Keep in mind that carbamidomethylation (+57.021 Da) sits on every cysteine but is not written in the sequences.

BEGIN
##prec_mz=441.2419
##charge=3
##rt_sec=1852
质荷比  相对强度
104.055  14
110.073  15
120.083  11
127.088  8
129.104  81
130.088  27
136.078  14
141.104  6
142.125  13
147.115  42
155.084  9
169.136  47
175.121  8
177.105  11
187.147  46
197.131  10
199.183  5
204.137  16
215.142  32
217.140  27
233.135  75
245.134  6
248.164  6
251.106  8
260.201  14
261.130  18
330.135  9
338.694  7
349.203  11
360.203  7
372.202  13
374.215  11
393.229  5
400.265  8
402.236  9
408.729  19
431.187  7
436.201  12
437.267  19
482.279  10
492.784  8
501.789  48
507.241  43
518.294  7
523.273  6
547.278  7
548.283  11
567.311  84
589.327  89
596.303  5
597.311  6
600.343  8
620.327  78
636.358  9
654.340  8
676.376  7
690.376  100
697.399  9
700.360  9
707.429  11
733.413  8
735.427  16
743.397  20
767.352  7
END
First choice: KLMDHPPENLK
Chance of being right: 90%
Mods: none
Molecular formula: C58H96N16O17S
Error: +13.5 ppm
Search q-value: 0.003
Precursor neutral mass: 1320.704 Da
Residues the ladder does not order: L2-H5, P7-N9
Peak annotations: {"y1-18": 129.104, "y1": 147.115, "y1-17": 130.088, "y7-18(2+)": 408.729, "H immonium": 110.073, "y2": 260.201, "M immonium": 104.055, "y6(2+)": 349.203, "y6": 697.399, "y5": 600.343, "y10(2+)": 597.311}

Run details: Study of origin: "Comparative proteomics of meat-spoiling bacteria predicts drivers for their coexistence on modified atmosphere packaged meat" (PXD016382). Sample details: material: bacterial cells; medium: meat simulation medium; time: exponential growth phase. The digest was prepared with trypsin. Data were collected with HCD fragmentation on Q Exactive HF-X.